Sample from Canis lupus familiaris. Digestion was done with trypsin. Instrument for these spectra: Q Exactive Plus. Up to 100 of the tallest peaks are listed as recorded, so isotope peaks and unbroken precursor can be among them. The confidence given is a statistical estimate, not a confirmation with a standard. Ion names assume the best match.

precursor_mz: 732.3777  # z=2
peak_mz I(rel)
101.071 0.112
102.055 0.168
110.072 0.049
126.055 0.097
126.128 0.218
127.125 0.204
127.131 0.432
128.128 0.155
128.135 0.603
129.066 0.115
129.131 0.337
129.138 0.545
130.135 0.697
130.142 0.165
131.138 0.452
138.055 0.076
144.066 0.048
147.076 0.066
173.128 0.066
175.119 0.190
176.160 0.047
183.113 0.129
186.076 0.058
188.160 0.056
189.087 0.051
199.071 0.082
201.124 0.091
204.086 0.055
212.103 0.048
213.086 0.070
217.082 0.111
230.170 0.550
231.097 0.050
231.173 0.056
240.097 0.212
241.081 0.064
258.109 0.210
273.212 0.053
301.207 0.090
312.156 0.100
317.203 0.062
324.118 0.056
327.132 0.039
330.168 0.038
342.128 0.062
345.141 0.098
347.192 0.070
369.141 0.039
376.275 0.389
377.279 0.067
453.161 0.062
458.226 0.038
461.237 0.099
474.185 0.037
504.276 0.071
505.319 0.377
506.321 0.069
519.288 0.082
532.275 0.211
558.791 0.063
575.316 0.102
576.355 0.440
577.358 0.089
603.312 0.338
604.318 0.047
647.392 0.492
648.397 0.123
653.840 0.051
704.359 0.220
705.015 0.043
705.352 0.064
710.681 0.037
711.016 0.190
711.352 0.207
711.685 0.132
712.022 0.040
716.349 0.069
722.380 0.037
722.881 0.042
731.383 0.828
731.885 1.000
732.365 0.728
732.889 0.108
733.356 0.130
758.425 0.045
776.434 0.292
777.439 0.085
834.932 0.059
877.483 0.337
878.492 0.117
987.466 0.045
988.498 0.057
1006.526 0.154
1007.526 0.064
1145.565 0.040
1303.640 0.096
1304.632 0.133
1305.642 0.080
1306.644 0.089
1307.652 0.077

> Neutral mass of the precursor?
With 1.00728 as the proton mass, (m/z − 1.00728) × 2 = 1462.741 Da.

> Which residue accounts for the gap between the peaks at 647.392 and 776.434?
Here the gap is 129.042, a match for glutamate (E) with its residue mass of 129.043.

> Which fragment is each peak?
376.275 -> y1, 505.319 -> y2, 576.355 -> y3, 647.392 -> y4, 776.434 -> y5, 877.483 -> y6, 1006.526 -> y7, 201.124 -> b2, 330.168 -> b3, 458.226 -> b4, 758.425 -> y5-H2O, 558.791 -> y8-H2O²⁺, 183.113 -> b2-H2O, 312.156 -> b3-H2O, 173.128 -> a2, 327.132 -> internal-SEQ-H2O, 345.141 -> internal-SEQ, 474.185 -> internal-SEQE, 101.071 -> Imm-Q, 102.055 -> Imm-E, 230.170 -> intact tag, 126.128 -> reporter, 127.125 -> reporter, 127.131 -> reporter, 128.128 -> reporter, 128.135 -> reporter, 129.131 -> reporter, 129.138 -> reporter, 130.135 -> reporter, 130.142 -> reporter, 131.138 -> reporter, 231.173 -> intact tag+i, 377.279 -> y1+i, 506.321 -> y2+i, 577.358 -> y3+i, 648.397 -> y4+i, 777.439 -> y5+i, 878.492 -> y6+i, 1007.526 -> y7+i

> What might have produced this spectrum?
LSEQETEAAEK(tmt)
Conf.: very high

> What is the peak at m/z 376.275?
m/z 376.275 corresponds to y1, i.e. the last residue (K), charge 1+.

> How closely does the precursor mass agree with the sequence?
Expected m/z 732.3750; deviation +3.7 ppm.

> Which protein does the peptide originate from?
Neuronal vesicle trafficking-associated protein 1 (A0A8C0SPL8), residues 502 to 512 (other genes whose proteins hold it: 3).

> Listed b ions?
b2, b3 and b4.